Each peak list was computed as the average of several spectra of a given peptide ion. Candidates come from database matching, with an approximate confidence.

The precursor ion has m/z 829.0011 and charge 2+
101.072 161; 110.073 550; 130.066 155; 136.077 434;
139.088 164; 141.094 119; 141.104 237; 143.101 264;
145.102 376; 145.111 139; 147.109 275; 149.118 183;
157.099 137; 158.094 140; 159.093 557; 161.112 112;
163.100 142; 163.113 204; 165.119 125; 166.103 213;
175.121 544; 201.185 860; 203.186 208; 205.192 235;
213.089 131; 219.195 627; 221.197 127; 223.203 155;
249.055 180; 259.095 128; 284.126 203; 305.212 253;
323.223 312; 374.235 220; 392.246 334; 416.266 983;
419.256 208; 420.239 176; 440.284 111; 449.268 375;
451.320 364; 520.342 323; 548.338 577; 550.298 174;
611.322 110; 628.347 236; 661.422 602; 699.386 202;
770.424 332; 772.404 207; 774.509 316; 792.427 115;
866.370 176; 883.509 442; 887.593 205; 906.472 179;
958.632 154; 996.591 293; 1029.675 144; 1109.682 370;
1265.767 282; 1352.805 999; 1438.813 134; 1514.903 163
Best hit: (itraq8)-SGVLILAAPDALGR
Reliability: almost certain, 99%
Chemical formula: C67[13C]7H129N20[15N]O21; Bonds covered: 10 of 13
Fragment assignments: {"y4": 416.266, "b4": 661.422, "b3": 548.338, "y1": 175.121, "y9": 883.509, "b2": 449.268, "y11": 1109.682, "b1": 392.246, "y8": 770.424, "a3": 520.342, "b5": 774.509, "y10": 996.591, "y13": 1265.767, "tag ion": 305.212, "y6": 628.347, "b6": 887.593, "internal APD": 284.126, "y7": 699.386, "b7": 958.632, "b8": 1029.675, "y1-NH3": 158.094, "y6-NH3": 611.322}

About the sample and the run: Species of origin: Escherichia coli. MS2 fragmentation method: HCD.